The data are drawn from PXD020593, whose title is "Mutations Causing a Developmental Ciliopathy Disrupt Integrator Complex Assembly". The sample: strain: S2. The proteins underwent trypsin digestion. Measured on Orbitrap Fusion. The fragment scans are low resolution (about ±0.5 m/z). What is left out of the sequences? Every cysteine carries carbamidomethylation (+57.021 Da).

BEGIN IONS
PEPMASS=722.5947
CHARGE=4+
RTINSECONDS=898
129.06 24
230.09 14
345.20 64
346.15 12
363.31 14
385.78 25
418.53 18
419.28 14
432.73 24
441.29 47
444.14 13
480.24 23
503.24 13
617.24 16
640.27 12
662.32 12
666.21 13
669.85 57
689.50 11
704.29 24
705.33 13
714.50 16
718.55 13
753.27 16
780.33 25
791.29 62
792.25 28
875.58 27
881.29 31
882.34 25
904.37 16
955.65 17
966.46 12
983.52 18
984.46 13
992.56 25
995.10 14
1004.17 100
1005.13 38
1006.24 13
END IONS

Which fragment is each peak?
345.20 (y3+), 503.24 (y5+), 617.24 (y6+), 704.29 (y7+), 791.29 (y8+), 904.37 (y9+), 689.50 (y13++), 875.58 (y17++), 955.65 (y18++), 1004.17 (y19++), 669.85 (y19+++), 480.24 (b4+), 640.27 (b5+), 753.27 (b6+), 881.29 (b7+), 441.29 (b7++), 992.56 (b17++), 129.06 (y1-H2O+), 230.09 (y2-H2O+), 983.52 (b17-H2O++), 705.33 (y7+ M+1), 792.25 (y8+ M+1)

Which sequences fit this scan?
DKVHCIQPCADSVKDETISSNSAPTK [secure]

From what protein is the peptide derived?
Integrator complex subunit 9 (IntS9, Q95TS5, Drosophila melanogaster), residues 546 to 571.